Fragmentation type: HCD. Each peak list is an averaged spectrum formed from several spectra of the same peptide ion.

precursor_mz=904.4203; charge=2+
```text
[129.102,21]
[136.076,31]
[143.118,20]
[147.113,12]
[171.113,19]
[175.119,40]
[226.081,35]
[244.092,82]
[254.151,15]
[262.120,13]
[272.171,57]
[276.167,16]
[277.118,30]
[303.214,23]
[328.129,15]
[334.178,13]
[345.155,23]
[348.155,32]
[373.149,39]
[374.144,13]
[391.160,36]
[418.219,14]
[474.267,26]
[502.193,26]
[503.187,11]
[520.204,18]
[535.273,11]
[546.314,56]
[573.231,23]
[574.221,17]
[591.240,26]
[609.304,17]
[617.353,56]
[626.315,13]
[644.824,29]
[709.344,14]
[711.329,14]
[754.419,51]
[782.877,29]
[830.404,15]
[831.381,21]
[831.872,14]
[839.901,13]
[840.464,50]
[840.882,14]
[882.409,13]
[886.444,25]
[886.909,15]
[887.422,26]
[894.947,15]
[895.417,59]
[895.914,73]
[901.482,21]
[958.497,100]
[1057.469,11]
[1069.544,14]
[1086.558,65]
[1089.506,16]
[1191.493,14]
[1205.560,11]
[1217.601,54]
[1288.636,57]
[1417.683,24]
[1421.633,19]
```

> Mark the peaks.
129.102,y(1)-H2O
147.113,y(1)
226.081,b(2)-H2O
244.092,b(2)
262.120,int(NF)
277.118,int(FE)
303.214,y(2)
348.155,int(FEA)
373.149,b(3)-H2O
391.160,b(3)
502.193,b(4)-H2O
520.204,b(4)
535.273,y(9)-NH3++
546.314,y(4)
573.231,b(5)-H2O
574.221,b(5)-NH3
591.240,b(5)
609.304,y(10)++
617.353,y(5)
644.824,y(11)++
709.344,y(12)++
754.419,y(6)
782.877,y(13)++
839.901,y(14)++
895.417,prec-H2O++
895.914,prec-NH3++
901.482,y(7)
958.497,y(8)
1069.544,y(9)-NH3
1086.558,y(9)
1191.493,b(10)
1217.601,y(10)
1288.636,y(11)
1417.683,y(12)

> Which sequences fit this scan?
ENFEAMQGFHAGWRK
Probability: 0.99
Alternatives: none found

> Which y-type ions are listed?
y1, y2, y4, y5, y6, y7, y8, y9, y10, y11, y12, y13 and y14.

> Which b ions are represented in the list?
b2, b3, b4, b5 and b10.